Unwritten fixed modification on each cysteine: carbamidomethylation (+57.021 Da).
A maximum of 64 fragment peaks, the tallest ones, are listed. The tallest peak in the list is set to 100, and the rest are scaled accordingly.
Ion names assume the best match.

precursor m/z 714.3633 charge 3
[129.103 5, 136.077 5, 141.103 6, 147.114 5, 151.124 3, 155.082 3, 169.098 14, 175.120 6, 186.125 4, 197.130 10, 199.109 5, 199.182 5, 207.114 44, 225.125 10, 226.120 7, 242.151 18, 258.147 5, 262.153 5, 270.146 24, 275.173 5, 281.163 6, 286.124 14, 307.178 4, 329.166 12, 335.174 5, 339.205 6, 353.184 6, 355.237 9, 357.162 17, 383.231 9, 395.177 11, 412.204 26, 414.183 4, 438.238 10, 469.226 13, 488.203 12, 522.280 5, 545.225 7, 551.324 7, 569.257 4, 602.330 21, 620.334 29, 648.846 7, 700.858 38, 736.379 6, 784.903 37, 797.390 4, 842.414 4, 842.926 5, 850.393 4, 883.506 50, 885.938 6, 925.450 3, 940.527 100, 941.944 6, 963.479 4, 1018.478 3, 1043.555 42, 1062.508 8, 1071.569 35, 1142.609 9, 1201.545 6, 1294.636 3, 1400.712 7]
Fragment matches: 175.120 (y1+), 602.330 (y6+), 883.506 (y9+), 940.527 (y10+), 1071.569 (y11+), 1142.609 (y12+), 620.334 (y13++), 648.846 (y14++), 1201.545 (b11+), 226.120 (int. GPA), 242.151 (int. ALG), 286.124 (int. MGP), 339.205 (int. GPAL), 357.162 (int. MGPA)
Ranking:
1. [Carbamyl]-ANSLERMGPAMGPALGAGIER [90%]
Mods: carbamylation on the N-terminus
Elemental formula: C88H149N29O29S2
Theoretical neutral mass: 2140.0517 Da
Precursor mass error: +7.6 ppm
Cleavages seen: 8 of 20
From protein: Heterogeneous nuclear ribonucleoprotein M (HNRNPM, P52272)
Location: 586-606

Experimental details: The sample is from Homo sapiens. Precursors were fragmented using HCD.